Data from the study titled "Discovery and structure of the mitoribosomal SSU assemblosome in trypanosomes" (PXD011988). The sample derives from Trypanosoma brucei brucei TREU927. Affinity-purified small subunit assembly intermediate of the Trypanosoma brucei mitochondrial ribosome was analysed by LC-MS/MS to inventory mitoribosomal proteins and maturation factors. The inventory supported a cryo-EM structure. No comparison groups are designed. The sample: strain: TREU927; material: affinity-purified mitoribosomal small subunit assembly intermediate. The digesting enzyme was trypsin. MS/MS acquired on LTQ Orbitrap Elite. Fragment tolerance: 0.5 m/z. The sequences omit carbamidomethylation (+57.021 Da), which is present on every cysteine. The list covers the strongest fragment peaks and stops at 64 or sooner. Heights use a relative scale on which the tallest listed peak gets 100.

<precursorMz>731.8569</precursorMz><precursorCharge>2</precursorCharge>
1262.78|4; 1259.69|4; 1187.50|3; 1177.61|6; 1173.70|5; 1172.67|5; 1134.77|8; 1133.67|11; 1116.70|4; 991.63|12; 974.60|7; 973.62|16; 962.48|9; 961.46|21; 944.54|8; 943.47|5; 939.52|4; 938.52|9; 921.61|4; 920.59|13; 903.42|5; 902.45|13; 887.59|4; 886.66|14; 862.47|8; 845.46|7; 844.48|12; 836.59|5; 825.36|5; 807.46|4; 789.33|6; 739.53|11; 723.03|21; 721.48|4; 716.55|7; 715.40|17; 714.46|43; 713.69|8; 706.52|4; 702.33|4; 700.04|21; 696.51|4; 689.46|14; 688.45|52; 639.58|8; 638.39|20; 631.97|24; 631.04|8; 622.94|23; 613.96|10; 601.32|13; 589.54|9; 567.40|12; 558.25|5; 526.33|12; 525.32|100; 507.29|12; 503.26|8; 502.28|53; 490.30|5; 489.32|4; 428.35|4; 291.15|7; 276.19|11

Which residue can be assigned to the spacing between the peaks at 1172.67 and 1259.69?
A difference of 87.02 is observed; it matches serine (S), residue mass 87.03.

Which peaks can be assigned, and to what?
291.15 [y3 +SGK], 428.35 [y4 +H], 525.32 [y5 +P], 638.39 [y6 +L], 739.53 [y7 +T], 886.66 [y8 +F], 973.62 [y9 +S], 1133.67 [y10 +C], 567.40 [y10 2+], 1262.78 [y11 +E], 631.97 [y11 2+], 688.45 [y12 2+ +L], 490.30 [b4], 825.36 [b7 +SFT], 938.52 [b8 +L], 1172.67 [b10 +PH], 1259.69 [b11 +S], 507.29 [y5-H2O], 721.48 [y7-H2O], 1116.70 [y10-NH3], 622.94 [y11-H2O 2+], 706.52 [b6-H2O], 807.46 [b7-H2O], 920.59 [b8-H2O], 723.03 [p-H2O 2+], 526.33 [y5 isotope], 639.58 [y6 isotope], 887.59 [y8 isotope], 921.61 [b8-H2O isotope], 939.52 [b8 isotope], 974.60 [y9 isotope], 1134.77 [y10 isotope]

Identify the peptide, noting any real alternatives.
SLECSFTLPHSGK 90%

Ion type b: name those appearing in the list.
b4, b7, b8, b10 and b11.

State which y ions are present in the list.
y3, y4, y5, y6, y7, y8, y9, y10, y11 and y12.